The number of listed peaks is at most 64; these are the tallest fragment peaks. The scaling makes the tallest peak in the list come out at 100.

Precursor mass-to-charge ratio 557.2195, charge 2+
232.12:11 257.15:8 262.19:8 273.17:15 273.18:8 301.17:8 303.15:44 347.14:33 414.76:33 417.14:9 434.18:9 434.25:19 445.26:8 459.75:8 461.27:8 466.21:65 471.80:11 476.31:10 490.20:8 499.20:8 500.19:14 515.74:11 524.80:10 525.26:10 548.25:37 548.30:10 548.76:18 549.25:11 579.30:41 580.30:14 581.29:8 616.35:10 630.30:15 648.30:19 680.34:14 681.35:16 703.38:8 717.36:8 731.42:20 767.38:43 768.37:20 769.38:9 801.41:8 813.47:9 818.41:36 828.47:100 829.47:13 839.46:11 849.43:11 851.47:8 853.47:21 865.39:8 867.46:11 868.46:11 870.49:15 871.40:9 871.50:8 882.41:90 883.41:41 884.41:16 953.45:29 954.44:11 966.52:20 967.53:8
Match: C[+57.0215]ADSTIYHM[+15.9949]
Confidence in the match: confident
PTMs: carbamidomethylation on C1 and oxidation on M9; Formula: C45H68N12O17S2; Calculated mass: 1112.4267 Da; Explained intensity: 46%; Source protein: Ceramide synthase subunit LIP1 (LIP1, Q03579); Residues: 142-150; Protein's organism: Saccharomyces cerevisiae; Order not fixed by the main ion series: H8-M9
Peak assignments:
m/z 303.15: y2
m/z 466.21: y3
m/z 579.30: y4
m/z 680.34: y5
m/z 767.38: y6
m/z 882.41: y7
m/z 953.45: y8
m/z 232.12: b2
m/z 347.14: b3
m/z 434.25: b4
m/z 648.30: b6
m/z 630.30: b6-18
m/z 548.25: p-18(2+)
m/z 580.30: y4 iso1
m/z 768.37: y6 iso1
m/z 883.41: y7 iso1
m/z 954.44: y8 iso1

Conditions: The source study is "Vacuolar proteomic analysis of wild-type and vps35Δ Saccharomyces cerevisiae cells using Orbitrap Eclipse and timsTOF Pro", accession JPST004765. Sample source (organism): Saccharomyces cerevisiae. The sample: strain: BY4741; material: isolated vacuoles; genotype: wild type; time: stationary phase. The proteins had been digested by trypsin. Fragment tolerance: 0.5 m/z.